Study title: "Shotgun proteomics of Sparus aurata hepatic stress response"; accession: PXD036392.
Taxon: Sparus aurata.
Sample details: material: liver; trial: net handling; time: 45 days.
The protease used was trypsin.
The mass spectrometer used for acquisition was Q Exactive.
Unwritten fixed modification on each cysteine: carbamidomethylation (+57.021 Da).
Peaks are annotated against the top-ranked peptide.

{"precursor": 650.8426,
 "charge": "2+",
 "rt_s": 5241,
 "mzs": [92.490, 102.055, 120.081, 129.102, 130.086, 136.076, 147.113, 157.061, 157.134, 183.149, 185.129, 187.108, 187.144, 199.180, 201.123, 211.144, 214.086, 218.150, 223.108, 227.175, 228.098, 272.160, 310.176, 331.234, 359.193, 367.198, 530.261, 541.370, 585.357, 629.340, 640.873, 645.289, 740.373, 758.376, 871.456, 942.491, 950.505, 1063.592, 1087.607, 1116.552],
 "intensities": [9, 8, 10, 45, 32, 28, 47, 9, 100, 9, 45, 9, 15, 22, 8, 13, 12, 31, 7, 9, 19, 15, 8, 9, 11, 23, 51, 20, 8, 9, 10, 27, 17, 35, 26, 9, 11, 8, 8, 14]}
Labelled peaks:
ion	m/z
a2	157.134
y4	530.261
y1	147.113
b2	185.129
y1-18	129.102
y6	758.376
y1-17	130.086
Y immonium	136.076
y5	645.289
y7	871.456
y3	367.198
int(LI-28)	199.180
b3	272.160
y10	1116.552
b4	359.193
int(LI)	227.175
y8	942.491
y2	310.176
int(LS)	201.123
Top candidate: ALSSALIDYGYK - 99%
PTMs: none; Monoisotopic mass: 1299.6711 Da; Precursor mass error: -0.3 ppm; Bond coverage: 10 of 11; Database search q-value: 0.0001; From protein: Serine hydroxymethyltransferase (SHMT1, A0A671WIA5); Position in protein: 338-349; Measured neutral mass: 1299.671 Da